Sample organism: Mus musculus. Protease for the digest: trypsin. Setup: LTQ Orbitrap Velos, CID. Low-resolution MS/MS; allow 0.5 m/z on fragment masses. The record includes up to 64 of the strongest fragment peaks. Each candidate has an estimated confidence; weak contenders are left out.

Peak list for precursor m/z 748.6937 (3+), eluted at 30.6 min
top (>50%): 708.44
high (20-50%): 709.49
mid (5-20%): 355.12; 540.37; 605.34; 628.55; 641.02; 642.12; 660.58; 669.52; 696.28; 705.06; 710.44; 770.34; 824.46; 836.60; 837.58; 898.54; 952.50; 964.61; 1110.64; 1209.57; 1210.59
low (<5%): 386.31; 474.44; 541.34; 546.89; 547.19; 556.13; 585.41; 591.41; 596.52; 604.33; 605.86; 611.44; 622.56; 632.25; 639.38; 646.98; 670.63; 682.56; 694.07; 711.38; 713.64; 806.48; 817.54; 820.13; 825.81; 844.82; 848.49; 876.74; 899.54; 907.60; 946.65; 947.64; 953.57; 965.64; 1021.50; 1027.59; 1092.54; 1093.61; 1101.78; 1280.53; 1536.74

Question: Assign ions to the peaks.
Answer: [(708.44, "y8"), (709.49, "y8 iso1"), (669.52, "b16++"), (540.37, "y6"), (836.60, "y9"), (705.06, "b17++"), (605.34, "b14++"), (641.02, "b15++"), (964.61, "y11"), (1209.57, "b14"), (952.50, "b11"), (696.28, "b7"), (1210.59, "b14 iso1"), (1110.64, "b13"), (837.58, "y9 iso1"), (824.46, "b9"), (1092.54, "b13-H2O"), (806.48, "b9-H2O"), (611.44, "y7"), (639.38, "b6"), (907.60, "y10"), (947.64, "y11-NH3"), (817.54, "b19++"), (682.56, "y16++"), (965.64, "y11 iso1"), (386.31, "y4"), (541.34, "y6 iso1"), (646.98, "y15++"), (946.65, "y11-H2O"), (1536.74, "b18"), (1093.61, "b13-H2O iso1"), (1021.50, "b12-H2O"), (953.57, "b11 iso1")]

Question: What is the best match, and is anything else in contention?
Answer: TASSYEGGAGASAVAGAQPAPGGGPR 99%

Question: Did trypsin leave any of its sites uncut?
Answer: Missed sites: 0.

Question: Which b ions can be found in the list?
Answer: b6, b7, b9, b11, b13, b14, b15, b16, b17, b18 and b19.

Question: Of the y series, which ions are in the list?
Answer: y4, y6, y7, y8, y9, y10, y11, y15 and y16.

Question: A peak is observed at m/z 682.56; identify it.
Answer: m/z 682.56 = y16++; the last 16 residues (ASAVAGAQPAPGGGPR), charge 2+.